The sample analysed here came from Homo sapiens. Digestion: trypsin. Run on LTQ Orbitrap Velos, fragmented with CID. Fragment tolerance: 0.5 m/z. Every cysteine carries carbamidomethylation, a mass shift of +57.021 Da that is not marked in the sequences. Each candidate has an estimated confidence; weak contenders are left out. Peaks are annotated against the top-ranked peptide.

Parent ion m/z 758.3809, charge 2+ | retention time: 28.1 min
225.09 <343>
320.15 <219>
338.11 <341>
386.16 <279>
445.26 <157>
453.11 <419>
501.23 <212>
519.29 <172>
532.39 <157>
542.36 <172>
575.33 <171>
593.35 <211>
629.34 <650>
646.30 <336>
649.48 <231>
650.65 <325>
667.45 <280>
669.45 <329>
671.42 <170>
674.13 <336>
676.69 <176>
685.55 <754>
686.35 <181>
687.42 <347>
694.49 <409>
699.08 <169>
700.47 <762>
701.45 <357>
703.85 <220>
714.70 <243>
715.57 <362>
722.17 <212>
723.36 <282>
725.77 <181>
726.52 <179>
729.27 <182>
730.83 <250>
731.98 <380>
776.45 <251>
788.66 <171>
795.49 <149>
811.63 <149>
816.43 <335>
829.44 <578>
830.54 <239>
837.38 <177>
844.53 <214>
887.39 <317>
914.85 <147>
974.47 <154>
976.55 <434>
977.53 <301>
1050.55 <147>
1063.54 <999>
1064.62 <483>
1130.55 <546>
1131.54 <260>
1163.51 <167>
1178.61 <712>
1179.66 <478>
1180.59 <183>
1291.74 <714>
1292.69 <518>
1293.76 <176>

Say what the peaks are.
| m/z | ion |
|---|---|
| 386.16 | y4 |
| 542.36 | y5 +R |
| 629.34 | y6 +S |
| 700.47 | y7 +A |
| 829.44 | y8 +E |
| 976.55 | y9 +F |
| 1063.54 | y10 +S |
| 532.39 | y10++ |
| 1178.61 | y11 +D |
| 1291.74 | y12 +L |
| 646.30 | y12++ |
| 225.09 | b2 +SH |
| 338.11 | b3 +L |
| 453.11 | b4 +D |
| 687.42 | b6 +SF |
| 816.43 | b7 +E |
| 887.39 | b8 +A |
| 974.47 | b9 +S |
| 1130.55 | b10 +R |
| 685.55 | b13++ +PAA |
| 320.15 | b3-H2O |
| 701.45 | y7 isotope |
| 830.54 | y8 isotope |
| 977.53 | y9 isotope |
| 1064.62 | y10 isotope |
| 1131.54 | b10 isotope |
| 1179.66 | y11 isotope |
| 1292.69 | y12 isotope |

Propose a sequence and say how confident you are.
SHLDSFEASRPAAK (firm, 99%)

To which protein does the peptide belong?
Coiled-coil domain-containing protein 149 (CCDC149, Q6ZUS6), residues 439 to 452.

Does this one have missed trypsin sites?
Count: 0.

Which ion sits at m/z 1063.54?
Peak m/z 1063.54 -> y10: the last 10 residues (SFEASRPAAK), charge 1+.

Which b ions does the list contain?
b2, b3, b4, b6, b7, b8, b9, b10 and b13.